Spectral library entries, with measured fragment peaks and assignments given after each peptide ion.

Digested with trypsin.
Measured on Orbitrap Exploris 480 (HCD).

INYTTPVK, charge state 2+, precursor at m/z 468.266
110.0722,2%
124.0771,2%
129.1029,7% y1-H2O+
130.0863,6% y1-NH3+
131.1190,2%
136.0766,7% immonium Y
141.1037,5%
147.1136,19% y1+
169.1339,7% internal PV-CO
183.1140,19%
185.0928,2%
197.1295,7% internal PV
200.1406,12% a2+
211.1088,17% b2-NH3+
228.1357,39% b2+
235.1208,1%
237.1278,1%
246.1835,4% y2+
250.1202,6% internal NY-CO
278.1150,6% internal NY
298.1787,3% internal TPV
325.2263,3% y3-H2O+
343.1814,2%
343.1968,1%
343.2361,79% y3+
343.2903,1%
343.3159,2%
344.1214,1%
346.1801,4%
348.1567,2%
361.1523,3% internal NYT-H2O
373.1908,1% b3-H2O+
379.1652,1% internal NYT
391.2003,2% b3+
394.7001,6%
400.2597,2%
426.2750,5% y4-H2O+
444.2011,2%
444.2841,27% y4+
445.1832,1%
445.7600,2%
447.2280,3%
457.2083,2%
459.7631,2%
462.2000,7%
475.2213,2% b4-NH3+
483.2946,2%
527.3217,3% y5-H2O+
528.3145,2%
545.3326,33% y5+
558.2523,2%
575.2925,2%
664.3687,2%
672.3761,3%
690.3865,5% y6-H2O+
708.3969,90% y6+
709.5421,1%
718.3806,3%
761.3894,2%
778.3996,2%
786.4240,2%
787.4057,4%
788.3929,3%
804.4308,4% y7-H2O+
805.4149,40% y7-NH3+
822.4406,100% y7+
833.4091,2%
Probability: 99%